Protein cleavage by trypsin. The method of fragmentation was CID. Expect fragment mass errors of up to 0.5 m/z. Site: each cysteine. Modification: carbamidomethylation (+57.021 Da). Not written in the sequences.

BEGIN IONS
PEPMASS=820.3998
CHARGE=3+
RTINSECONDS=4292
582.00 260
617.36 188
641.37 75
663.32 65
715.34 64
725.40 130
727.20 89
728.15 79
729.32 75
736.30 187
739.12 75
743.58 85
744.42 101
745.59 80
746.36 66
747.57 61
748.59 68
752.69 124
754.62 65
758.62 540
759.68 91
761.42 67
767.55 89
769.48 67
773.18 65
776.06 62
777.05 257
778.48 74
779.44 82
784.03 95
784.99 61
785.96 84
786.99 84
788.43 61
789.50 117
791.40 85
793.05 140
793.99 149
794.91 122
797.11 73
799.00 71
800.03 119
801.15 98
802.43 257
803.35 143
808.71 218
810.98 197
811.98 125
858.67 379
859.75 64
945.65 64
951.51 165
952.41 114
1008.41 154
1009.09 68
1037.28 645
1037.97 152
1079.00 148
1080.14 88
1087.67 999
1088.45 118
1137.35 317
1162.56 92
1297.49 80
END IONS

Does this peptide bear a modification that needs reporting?
No modifications to list.

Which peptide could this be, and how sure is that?
GEVTGNWYGYVAPDDVPELLHK (0.99)

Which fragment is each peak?
582.00 y10++ | 617.36 y11++ | 736.30 y6+ | 744.42 b7+ | 748.59 y13++ | 758.62 y20+++ | 777.05 y14++ | 858.67 y15++ | 951.51 y16++ | 1008.41 y17++ | 1037.28 y18++ | 1087.67 y19++ | 1137.35 y20++ | 1162.56 y10+ | 1297.49 b12+

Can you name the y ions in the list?
y6, y10, y11, y13, y14, y15, y16, y17, y18, y19 and y20.

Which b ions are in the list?
b7 and b12.

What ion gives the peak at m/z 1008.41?
That's y17++ at m/z 1008.41, in other words the last 17 residues (NWYGYVAPDDVPELLHK), charge 2+.

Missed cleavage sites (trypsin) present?
Missed sites: 0.